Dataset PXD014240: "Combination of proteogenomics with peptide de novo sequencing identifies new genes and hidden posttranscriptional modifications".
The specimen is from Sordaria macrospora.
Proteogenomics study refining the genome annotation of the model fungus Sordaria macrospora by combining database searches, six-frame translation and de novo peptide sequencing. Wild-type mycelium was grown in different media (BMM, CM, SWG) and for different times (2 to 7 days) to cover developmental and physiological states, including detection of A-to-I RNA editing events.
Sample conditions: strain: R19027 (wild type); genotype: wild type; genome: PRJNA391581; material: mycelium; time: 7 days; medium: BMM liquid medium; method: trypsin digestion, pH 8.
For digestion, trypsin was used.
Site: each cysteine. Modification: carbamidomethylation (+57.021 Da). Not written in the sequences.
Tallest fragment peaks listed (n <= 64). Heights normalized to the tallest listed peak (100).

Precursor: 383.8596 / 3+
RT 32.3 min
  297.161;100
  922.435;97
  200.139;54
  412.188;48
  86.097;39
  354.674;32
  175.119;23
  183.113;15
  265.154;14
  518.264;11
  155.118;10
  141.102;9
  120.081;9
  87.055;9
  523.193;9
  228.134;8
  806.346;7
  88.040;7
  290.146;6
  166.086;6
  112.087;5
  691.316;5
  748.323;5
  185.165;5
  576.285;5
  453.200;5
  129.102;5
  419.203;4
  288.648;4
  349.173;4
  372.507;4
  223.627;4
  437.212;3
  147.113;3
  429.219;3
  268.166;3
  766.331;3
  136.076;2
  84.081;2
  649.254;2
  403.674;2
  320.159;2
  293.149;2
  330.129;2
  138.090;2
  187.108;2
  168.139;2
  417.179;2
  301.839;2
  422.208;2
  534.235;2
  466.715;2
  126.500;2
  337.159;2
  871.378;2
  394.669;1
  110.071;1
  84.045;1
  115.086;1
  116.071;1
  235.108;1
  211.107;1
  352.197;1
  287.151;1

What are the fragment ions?
y_1	175.119
y_2	290.146
y_3^2	223.627
y_4^2	297.161
y_5^2	354.674
y_6^2	412.188
y_7	922.435
y_8^2	518.264
b_2	228.134
y_3-NH3	429.219
y_4-NH3	576.285
y_4-NH3^2	288.648
y_5-NH3	691.316
y_6-NH3	806.346
y_6-NH3^2	403.674
b_2-NH3	211.107
a_1	87.055
a_2	200.139
int. VDD	330.129
int. DFR	419.203
imm L/I	86.097
imm D	88.040
imm R-NH3	112.087
imm F	120.081

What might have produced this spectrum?
NLVDDFRDR
Confidence: confident, 99%

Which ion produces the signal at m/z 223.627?
The ion observed at m/z 223.627 is y_3^2. It represents the last 3 residues (RDR), charge 2+.

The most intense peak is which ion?
m/z 297.161 is assigned as y_4^2, that is, the last 4 residues (FRDR), charge 2+.

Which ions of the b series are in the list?
b2.

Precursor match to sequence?
Calculation gives m/z 383.8598, hence an error of -0.4 ppm.